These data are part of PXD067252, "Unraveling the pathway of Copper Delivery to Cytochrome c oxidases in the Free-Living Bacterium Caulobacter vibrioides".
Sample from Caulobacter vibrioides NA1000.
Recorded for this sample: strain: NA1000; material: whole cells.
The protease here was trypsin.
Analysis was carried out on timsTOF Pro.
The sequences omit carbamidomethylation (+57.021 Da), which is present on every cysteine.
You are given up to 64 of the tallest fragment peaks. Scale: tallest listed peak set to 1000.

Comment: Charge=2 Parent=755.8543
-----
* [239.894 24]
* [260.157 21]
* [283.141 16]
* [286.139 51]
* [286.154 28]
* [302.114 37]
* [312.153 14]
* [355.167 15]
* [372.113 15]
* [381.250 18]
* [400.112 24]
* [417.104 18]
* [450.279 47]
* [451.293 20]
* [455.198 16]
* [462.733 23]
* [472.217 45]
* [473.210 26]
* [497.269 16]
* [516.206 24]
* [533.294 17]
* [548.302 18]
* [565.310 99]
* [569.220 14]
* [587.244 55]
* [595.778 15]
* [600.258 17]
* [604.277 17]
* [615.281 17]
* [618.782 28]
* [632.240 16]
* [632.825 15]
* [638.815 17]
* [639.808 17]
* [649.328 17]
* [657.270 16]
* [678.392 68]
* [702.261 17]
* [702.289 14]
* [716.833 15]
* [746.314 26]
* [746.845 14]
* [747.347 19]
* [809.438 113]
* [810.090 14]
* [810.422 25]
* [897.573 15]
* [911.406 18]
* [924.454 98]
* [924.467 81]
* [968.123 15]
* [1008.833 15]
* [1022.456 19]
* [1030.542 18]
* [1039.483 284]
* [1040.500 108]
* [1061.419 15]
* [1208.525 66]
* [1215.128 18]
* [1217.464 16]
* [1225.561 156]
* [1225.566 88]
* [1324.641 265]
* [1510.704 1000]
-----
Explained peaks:
450.279,y(3)
565.310,y(4)
678.392,y(5)
809.438,y(6)
924.467,y(7)
462.733,y(7)(2+)
1039.483,y(8)
1225.566,y(9)
1324.641,y(10)
286.139,b(3)
472.217,b(4)
587.244,b(5)
702.261,b(6)
1061.419,b(9)
1022.456,y(8)-NH3
1208.525,y(9)-NH3
604.277,y(9)-H2O(2+)
600.258,b(10)-H2O(2+)
746.845,precursor-H2O(2+)
747.347,precursor-NH3(2+)
1510.704,precursor
516.206,internal DVWD
Peptide matches:
1. ADVWDDMLDRFK - 0.99
Molecular formula: C67H99N17O21S
Precursor mass error: +1.2 ppm
Bond coverage: 8 of 11
Protein: Very-long-chain acyl-CoA synthetase (CCNA_02384, A0A0H3CAI6)
Location: 321-332